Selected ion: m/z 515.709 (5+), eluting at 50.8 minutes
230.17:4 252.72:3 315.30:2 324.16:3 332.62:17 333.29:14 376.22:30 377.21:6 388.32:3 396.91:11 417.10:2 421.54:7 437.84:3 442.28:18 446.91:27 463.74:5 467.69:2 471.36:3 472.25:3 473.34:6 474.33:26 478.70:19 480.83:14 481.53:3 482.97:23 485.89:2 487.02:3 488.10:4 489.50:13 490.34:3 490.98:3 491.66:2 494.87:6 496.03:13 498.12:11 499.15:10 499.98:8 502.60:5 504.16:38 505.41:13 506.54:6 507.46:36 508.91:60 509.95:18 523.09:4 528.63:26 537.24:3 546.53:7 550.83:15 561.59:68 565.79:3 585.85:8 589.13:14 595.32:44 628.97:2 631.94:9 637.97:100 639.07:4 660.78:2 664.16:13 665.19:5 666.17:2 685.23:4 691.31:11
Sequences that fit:
- [TMT6plex]-RPNK[TMT6plex]PLFTGLVTQC[Carbamidomethyl]QK[TMT6plex]: 0.80
Fragment matches:
230.17 4 unassigned
252.72 3 unassigned
315.30 2 unassigned
324.16 3 unassigned
332.62 17 y3^2+
333.29 14 unassigned
376.22 30 y1
377.21 6 y1 13C
388.32 3 unassigned
396.91 11 unassigned
417.10 2 unassigned
421.54 7 unassigned
437.84 3 unassigned
442.28 18 unassigned
446.91 27 unassigned
463.74 5 unassigned
467.69 2 unassigned
471.36 3 unassigned
472.25 3 unassigned
473.34 6 unassigned
474.33 26 unassigned
478.70 19 unassigned
480.83 14 unassigned
481.53 3 unassigned
482.97 23 b2
485.89 2 unassigned
487.02 3 unassigned
488.10 4 unassigned
489.50 13 unassigned
490.34 3 unassigned
490.98 3 unassigned
491.66 2 unassigned
494.87 6 unassigned
496.03 13 unassigned
498.12 11 unassigned
499.15 10 unassigned
499.98 8 unassigned
502.60 5 unassigned
504.16 38 y2
505.41 13 unassigned
506.54 6 unassigned
507.46 36 unassigned
508.91 60 unassigned
509.95 18 unassigned
523.09 4 unassigned
528.63 26 unassigned
537.24 3 unassigned
546.53 7 unassigned
550.83 15 unassigned
561.59 68 b11^3+
565.79 3 unassigned
585.85 8 unassigned
589.13 14 unassigned
595.32 44 b12^3+
628.97 2 unassigned
631.94 9 unassigned
637.97 100 b13^3+
639.07 4 unassigned
660.78 2 unassigned
664.16 13 y3
665.19 5 y3 13C
666.17 2 unassigned
685.23 4 unassigned
691.31 11 unassigned

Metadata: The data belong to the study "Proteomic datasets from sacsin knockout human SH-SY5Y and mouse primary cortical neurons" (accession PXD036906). Taxonomy: Mus musculus. Proteins were subjected to digestion with trypsin. Fragmented by CID. Fragments were measured at unit resolution, so match them within 0.5 m/z.